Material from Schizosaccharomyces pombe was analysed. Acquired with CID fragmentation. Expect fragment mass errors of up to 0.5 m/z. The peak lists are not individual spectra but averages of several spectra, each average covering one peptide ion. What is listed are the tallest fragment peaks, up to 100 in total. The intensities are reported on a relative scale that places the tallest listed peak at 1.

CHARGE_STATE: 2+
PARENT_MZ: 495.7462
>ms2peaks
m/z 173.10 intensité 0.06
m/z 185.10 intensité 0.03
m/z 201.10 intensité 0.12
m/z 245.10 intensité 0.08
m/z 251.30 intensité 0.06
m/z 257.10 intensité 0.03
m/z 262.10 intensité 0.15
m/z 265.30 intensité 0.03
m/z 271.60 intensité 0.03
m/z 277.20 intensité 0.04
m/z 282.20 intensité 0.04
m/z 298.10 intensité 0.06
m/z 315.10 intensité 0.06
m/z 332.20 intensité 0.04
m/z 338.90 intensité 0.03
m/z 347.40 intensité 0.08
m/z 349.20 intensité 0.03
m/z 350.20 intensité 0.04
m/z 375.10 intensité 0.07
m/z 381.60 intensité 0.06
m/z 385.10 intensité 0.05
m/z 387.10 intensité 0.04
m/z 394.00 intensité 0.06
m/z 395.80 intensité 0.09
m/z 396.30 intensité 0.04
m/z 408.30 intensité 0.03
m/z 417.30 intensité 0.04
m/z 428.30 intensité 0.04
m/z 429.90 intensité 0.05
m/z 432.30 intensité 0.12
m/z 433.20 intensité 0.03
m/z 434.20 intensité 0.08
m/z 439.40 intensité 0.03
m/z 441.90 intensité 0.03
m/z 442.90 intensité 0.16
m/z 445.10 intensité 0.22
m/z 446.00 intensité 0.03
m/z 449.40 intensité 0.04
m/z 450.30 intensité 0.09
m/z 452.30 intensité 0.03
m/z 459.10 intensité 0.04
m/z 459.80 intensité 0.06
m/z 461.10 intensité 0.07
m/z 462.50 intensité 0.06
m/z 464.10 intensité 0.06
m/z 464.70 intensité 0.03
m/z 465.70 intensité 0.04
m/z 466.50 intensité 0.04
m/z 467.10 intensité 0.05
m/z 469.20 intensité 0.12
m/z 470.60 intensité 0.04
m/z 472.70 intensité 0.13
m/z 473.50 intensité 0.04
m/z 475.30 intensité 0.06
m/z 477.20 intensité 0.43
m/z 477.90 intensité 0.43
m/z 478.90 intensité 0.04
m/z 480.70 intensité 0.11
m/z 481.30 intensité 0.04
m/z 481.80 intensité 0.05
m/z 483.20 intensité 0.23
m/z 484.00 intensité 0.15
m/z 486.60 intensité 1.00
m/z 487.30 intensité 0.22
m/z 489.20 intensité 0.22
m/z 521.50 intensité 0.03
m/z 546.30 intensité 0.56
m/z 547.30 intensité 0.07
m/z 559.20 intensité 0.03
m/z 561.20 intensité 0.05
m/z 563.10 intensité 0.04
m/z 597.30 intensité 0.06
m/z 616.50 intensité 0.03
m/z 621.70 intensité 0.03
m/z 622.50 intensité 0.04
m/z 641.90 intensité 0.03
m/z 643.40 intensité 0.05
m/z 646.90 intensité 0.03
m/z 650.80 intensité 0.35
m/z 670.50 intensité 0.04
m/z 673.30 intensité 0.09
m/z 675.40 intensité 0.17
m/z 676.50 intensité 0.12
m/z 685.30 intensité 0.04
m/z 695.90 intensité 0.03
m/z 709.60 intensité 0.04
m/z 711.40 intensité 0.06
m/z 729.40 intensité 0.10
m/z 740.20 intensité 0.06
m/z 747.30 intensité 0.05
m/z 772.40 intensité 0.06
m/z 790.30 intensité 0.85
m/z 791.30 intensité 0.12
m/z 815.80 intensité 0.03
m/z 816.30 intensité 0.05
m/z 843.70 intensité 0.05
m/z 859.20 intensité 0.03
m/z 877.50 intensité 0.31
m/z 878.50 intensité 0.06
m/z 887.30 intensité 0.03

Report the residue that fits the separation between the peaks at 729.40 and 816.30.
The step is 86.90; serine (S) has residue mass 87.03 and matches it.

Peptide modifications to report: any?
No, there is none to report.

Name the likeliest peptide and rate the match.
ISDEGGGISR 99%

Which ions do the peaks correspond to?
a2 173.10 | b2 201.10 | y2-NH3 or y5++ 245.10 | y2 262.10 | b3-H2O 298.10 | y3 375.10 | y8++ 395.80 | y4 432.30 | y4 M+1 433.20 | b4 445.10 | b4 M+1 446.00 | parent-H2O++ 486.60 | y5 489.20 | y6 546.30 | y6 M+1 547.30 | b6 559.20 | y7 675.40 | b8-H2O 711.40 | b8 729.40 | y8 790.30 | y8 M+1 791.30 | b9 816.30 | y9 877.50 | y9 M+1 878.50